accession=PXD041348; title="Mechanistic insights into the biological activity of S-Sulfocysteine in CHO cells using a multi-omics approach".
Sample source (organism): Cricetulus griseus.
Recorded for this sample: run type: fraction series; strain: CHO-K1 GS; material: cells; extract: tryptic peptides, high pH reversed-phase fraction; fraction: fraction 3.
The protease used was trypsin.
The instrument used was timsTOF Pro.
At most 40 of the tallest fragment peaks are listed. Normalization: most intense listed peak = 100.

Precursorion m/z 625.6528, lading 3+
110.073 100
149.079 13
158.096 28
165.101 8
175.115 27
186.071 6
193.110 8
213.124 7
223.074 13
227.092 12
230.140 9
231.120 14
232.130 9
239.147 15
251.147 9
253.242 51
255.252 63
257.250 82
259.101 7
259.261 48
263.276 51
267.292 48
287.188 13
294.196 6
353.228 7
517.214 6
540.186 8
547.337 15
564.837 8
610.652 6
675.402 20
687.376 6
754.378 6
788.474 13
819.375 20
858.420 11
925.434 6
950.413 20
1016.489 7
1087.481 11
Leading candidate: (tmtpro)-LEQLHMMQEQQR
Est. probability: 0.90
Error: -5.2 ppm | Neutral mass: 1873.937 Da | Residues whose order the peaks leave open: L1-E2, M7-R12
Explained peaks:
110.073 100 imm H
149.079 13 ?
158.096 28 ?
165.101 8 ?
175.115 27 ?
186.071 6 ?
193.110 8 ?
213.124 7 ?
223.074 13 ?
227.092 12 ?
230.140 9 ?
231.120 14 ?
232.130 9 ?
239.147 15 ?
251.147 9 ?
253.242 51 ?
255.252 63 ?
257.250 82 ?
259.101 7 ?
259.261 48 ?
263.276 51 ?
267.292 48 ?
287.188 13 ?
294.196 6 ?
353.228 7 ?
517.214 6 ?
540.186 8 ?
547.337 15 b2
564.837 8 ?
610.652 6 ?
675.402 20 b3
687.376 6 ?
754.378 6 ?
788.474 13 b4
819.375 20 y6
858.420 11 ?
925.434 6 ?
950.413 20 y7
1016.489 7 ?
1087.481 11 y8